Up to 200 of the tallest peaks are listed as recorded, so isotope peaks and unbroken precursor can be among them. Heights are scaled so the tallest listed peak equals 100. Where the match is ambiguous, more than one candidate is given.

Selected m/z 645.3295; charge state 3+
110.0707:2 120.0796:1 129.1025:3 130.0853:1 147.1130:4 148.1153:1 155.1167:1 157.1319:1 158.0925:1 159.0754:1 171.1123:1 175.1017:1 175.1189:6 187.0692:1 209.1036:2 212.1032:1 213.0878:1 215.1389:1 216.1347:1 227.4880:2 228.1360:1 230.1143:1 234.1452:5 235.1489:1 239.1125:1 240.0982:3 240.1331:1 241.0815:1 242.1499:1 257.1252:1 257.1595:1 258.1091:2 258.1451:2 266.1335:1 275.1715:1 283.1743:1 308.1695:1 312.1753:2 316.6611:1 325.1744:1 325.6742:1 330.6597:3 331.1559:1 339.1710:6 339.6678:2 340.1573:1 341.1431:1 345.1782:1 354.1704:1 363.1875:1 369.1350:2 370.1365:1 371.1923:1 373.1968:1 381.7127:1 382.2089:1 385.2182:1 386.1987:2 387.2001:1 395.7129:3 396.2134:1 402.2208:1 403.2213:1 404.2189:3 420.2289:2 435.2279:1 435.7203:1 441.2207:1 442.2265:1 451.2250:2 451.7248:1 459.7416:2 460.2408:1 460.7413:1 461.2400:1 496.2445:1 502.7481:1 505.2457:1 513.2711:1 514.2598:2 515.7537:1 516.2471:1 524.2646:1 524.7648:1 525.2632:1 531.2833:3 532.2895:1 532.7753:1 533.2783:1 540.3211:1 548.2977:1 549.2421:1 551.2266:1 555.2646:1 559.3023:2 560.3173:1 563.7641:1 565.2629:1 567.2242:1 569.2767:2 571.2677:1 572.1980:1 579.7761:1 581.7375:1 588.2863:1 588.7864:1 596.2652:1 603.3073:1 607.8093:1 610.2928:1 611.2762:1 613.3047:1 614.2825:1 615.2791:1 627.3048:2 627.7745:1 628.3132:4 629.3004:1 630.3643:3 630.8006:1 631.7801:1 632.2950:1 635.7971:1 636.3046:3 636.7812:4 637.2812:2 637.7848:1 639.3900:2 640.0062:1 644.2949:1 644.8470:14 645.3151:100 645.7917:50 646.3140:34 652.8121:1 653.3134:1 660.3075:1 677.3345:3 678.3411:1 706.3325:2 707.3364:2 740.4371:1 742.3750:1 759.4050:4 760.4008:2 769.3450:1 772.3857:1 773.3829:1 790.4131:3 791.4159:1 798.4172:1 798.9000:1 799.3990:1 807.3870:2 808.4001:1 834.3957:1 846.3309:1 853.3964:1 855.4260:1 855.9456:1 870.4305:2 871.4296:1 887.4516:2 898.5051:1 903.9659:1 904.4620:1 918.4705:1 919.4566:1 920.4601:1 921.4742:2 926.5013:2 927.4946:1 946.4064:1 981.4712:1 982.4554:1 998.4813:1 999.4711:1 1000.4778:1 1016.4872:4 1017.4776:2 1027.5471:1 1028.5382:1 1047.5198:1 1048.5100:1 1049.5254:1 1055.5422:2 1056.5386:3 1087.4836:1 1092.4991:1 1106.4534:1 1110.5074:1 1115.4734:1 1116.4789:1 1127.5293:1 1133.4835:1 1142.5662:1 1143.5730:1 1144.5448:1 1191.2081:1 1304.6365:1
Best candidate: [+26.0157]-KQHQELQEQEVQQQK (fairly high)
Modifications: an acetaldehyde adduct on the N-terminus; Calculated mass: 1932.9654 Da; Backbone bonds with an ion: 14 of 14; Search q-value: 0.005; Species: Bos taurus; Measured neutral mass: 1932.967 Da; Order taken from the database: none
Peak identities: y1 (147.1130) | y2 (275.1715) | y3 (403.2213) | y4 (531.2833) | y5 (630.3643) | y6 (759.4050) | y7 (887.4516) | y8 (1016.4872) | y9 (1144.5448) | b1 (155.1167) | b2 (283.1743) | b3 (420.2289) | b4 (548.2977) | b5 (677.3345) | b5^2 (339.1710) | b6 (790.4131) | b6^2 (395.7129) | b7 (918.4705) | b7^2 (459.7416) | b8 (1047.5198) | b8^2 (524.2646) | b9^2 (588.2863) | b10 (1304.6365) | b10^2 (652.8121) | y1-H2O (129.1025) | y1-NH3 (130.0853) | y2-H2O (257.1595) | y2-NH3 (258.1451) | y3-H2O (385.2182) | y3-NH3 (386.1987) | y4-NH3 (514.2598) | y6-NH3 (742.3750) | y6-H2O^2 (371.1923) | y7-NH3 (870.4305) | y7-H2O^2 (435.2279) | y7-NH3^2 (435.7203) | y8-H2O (998.4813) | y8-NH3 (999.4711) | y9-NH3 (1127.5293) | b3-H2O (402.2208) | b4-NH3^2 (266.1335) | b5-NH3 (660.3075) | b5-NH3^2 (330.6597) | b6-NH3 (773.3829) | b7-NH3^2 (451.2250) | b8-NH3^2 (515.7537) | b9-NH3^2 (579.7761) | int(QE-CO) (230.1143) | int(QE-H2O) (240.0982) | int(LQ) (242.1499) | int(QQ) (257.1252) | int(QE) (258.1091) | H immonium (110.0707) | y1 M+1 (148.1153) | y3-NH3 M+1 (387.2001) | b6^2 M+1 (396.2134) | b7-NH3^2 M+1 (451.7248) | b7^2 M+1 (460.2408) | b7^2 M+2 (460.7413) | b8^2 M+1 (524.7648) | b8^2 M+2 (525.2632) | y4 M+1 (532.2895) | b9^2 M+1 (588.7864) | b10^2 M+1 (653.3134) | b5 M+1 (678.3411) | b6 M+1 (791.4159) | y7-NH3 M+1 (871.4296) | y8-NH3 M+1 (1000.4778)

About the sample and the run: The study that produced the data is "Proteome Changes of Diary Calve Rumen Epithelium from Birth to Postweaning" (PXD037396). Sample organism: Bos taurus. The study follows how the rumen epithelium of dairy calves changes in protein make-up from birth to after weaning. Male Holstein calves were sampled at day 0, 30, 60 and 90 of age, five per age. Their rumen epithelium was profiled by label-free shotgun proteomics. Sample conditions: strain: Holstein; material: rumen epithelium. Peptides were produced with trypsin as the protease. Peptides were fragmented with HCD and the spectra were recorded on Q Exactive HF.